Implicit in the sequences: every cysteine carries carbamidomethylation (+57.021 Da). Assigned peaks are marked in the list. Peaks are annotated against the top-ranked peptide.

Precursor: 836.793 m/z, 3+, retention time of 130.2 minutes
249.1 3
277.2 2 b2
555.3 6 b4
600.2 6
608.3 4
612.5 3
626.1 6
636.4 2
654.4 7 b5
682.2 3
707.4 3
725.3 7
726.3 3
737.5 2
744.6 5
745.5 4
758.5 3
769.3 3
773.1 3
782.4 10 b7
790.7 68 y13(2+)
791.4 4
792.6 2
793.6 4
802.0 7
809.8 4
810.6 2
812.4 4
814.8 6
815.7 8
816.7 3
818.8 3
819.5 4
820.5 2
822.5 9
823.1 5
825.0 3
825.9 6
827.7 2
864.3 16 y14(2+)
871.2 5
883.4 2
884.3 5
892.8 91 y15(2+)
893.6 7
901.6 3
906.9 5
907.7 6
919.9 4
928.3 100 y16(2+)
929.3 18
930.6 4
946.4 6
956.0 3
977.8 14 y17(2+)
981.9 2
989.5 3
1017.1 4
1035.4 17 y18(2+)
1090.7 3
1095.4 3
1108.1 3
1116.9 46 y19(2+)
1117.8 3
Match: YIYDVAGFPK[Carbamyl]IRAQELINNLK, probability 0.30; alternatively something else, probability 0.70
Measured neutral mass: 2507.357 Da

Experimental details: The biological material was derived from Bacillus subtilis subsp. subtilis str. 168. Sample conditions: strain: 168 trp+; material: cells; extract: Lys-C digest; method: LTQ Orbitrap Elite, CID. Peptide fragmentation: CID. Low-resolution MS/MS; allow 0.5 m/z on fragment masses.